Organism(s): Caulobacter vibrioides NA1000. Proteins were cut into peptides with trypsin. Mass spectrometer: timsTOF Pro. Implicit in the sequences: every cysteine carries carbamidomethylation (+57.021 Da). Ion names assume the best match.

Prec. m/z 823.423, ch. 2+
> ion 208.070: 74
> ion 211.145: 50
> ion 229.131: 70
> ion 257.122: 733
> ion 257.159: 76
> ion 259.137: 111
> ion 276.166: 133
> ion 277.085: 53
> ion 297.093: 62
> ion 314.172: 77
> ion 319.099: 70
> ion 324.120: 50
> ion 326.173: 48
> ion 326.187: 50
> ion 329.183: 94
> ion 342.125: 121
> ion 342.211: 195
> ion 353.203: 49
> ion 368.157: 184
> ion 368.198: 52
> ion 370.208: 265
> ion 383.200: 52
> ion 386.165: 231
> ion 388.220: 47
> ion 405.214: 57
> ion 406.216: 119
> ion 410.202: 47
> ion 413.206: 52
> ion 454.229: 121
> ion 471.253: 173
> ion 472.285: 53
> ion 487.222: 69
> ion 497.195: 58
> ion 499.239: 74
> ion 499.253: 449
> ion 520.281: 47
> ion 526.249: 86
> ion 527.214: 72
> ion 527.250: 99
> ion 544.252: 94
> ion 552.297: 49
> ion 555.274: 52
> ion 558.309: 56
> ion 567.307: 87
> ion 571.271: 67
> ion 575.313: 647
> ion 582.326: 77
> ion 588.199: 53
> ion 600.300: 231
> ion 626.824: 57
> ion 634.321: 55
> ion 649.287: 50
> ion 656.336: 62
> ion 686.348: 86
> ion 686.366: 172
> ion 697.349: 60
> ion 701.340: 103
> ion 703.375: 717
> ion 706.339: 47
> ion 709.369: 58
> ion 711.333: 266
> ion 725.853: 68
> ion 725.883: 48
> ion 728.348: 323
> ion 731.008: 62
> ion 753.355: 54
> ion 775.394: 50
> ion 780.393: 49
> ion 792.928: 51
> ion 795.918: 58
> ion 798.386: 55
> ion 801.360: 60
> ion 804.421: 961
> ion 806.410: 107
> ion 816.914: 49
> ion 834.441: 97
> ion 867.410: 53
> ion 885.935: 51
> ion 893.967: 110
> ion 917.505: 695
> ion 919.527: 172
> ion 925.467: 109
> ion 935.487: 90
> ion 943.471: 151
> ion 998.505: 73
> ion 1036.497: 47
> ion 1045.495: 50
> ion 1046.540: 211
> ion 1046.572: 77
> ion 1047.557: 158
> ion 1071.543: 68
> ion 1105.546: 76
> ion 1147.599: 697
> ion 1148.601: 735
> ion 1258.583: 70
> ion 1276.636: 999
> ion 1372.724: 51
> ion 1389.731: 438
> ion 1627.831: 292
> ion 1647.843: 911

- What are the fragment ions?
  - y2, 276.166
- y3, 405.214
- y5, 575.313
- y6, 703.375
- y7, 804.421
- y8, 917.505
- y9, 1046.540
- y10, 1147.599
- y11, 1276.636
- y12, 1389.731
- b4, 257.122
- b5, 370.208
- b6, 499.253
- b7, 600.300
- b10, 943.471
- b11, 1071.543
- y2-17, 259.137
- y6-17, 686.348
- y12-18(2+), 686.366
- b8-18, 711.333
- b10-18, 925.467
- a4, 229.131
- a5, 342.211
- a6, 471.253
- internal AIE, 314.172
- y10 isotope, 1148.601

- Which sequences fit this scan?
  GGAAIETEITQGLETR
ID confidence: 0.99

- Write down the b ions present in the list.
  b4, b5, b6, b7, b10 and b11.

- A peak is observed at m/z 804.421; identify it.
  m/z 804.421 is identified as y7, representing the last 7 residues (TQGLETR), charge 1+.